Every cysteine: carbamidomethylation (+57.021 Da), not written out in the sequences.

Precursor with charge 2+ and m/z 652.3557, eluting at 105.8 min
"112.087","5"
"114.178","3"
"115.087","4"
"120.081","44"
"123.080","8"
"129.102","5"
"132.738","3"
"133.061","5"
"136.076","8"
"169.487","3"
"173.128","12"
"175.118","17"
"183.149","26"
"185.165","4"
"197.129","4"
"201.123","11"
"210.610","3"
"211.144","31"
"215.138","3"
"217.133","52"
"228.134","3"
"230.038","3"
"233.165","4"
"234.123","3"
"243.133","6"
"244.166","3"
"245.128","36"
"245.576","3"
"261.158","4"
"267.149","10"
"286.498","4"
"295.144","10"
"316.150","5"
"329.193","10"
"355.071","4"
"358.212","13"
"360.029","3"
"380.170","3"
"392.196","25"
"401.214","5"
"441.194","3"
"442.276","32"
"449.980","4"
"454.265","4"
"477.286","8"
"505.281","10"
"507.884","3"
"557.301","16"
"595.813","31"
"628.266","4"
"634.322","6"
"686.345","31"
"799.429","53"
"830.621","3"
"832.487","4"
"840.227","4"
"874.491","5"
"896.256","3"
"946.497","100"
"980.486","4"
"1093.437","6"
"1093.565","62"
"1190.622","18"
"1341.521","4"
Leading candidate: LPFFLEN(+0.98)LGPR (confidence 95%)
Modified residues: deamidation on N7; Matched intensity: 80%; Backbone bonds with an ion: 9 of 10; Precursor neutral mass: 1302.697 Da
Ions assigned:
- 175.118: y1
- 329.193: y3
- 442.276: y4
- 557.301: y5
- 686.345: y6
- 799.429: y7
- 946.497: y8
- 1093.565: y9
- 1190.622: y10
- 595.813: y10 2+
- 211.144: b2
- 358.212: b3
- 505.281: b4
- 183.149: a2
- 477.286: a4
- 215.138: int. LE-CO
- 217.133: int. PF-CO
- 233.165: int. FL-CO
- 243.133: int. LE
- 245.128: int. PF
- 261.158: int. FL
- 267.149: int. FF-CO
- 295.144: int. FF
- 392.196: int. PFF
- 634.322: int. PFFLE
- 112.087: R-NH3 immonium
- 120.081: F immonium

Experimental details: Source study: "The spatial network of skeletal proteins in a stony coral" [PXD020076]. Taxon: Stylophora pistillata. Conditions of this sample: material: skeleton (cleaned skeletal powder); treatment: BS3 cross-linking; extract: EDTA-insoluble skeletal organic matrix. Peptides were generated by digestion with trypsin. Acquisition instrument: Q Exactive HF.